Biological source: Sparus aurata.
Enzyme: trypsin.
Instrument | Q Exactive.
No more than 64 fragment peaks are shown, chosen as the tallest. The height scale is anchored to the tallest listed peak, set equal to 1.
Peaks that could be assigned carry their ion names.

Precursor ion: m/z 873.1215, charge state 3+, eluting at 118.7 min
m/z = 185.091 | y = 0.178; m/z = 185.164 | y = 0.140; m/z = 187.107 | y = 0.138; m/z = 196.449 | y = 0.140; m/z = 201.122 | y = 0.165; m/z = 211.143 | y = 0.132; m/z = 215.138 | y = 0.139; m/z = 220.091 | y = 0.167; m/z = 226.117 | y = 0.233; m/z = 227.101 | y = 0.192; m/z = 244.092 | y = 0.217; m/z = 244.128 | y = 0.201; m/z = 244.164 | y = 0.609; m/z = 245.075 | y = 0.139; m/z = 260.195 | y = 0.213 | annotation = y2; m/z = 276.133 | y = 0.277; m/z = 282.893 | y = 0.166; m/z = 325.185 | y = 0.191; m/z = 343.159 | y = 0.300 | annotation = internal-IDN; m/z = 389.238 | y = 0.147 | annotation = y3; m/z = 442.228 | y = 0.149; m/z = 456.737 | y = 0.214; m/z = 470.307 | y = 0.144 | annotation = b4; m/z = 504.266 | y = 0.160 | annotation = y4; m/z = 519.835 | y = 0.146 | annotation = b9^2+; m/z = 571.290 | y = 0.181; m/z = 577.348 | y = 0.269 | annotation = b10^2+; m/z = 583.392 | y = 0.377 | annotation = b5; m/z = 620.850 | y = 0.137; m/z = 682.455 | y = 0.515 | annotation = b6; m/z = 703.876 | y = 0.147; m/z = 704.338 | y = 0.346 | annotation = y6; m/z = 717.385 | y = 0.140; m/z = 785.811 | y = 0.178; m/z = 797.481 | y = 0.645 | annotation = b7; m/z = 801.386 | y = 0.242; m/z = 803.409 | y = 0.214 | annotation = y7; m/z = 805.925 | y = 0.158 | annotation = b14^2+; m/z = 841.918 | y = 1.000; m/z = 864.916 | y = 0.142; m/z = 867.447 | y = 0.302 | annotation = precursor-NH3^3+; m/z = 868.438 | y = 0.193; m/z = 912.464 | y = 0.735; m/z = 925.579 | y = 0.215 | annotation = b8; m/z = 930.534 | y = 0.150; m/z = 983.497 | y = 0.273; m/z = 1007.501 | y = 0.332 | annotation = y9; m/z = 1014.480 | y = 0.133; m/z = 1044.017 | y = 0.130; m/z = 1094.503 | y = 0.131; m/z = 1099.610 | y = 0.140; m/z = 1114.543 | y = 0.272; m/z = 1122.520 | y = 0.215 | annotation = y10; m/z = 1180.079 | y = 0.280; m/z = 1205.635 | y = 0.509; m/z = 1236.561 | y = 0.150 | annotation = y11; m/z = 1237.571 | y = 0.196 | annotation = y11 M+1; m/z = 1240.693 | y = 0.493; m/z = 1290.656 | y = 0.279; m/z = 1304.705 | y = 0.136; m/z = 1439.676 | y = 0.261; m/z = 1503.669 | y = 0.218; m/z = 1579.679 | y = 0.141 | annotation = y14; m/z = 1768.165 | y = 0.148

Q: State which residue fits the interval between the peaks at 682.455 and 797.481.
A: The step is 115.026; aspartate (D) has residue mass 115.027 and matches it.

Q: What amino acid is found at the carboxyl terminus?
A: Lysine, i.e. K.

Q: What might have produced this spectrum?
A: RLSIIVDKIDNNNDGFVAEDELK
Estimated confidence: firm, 99%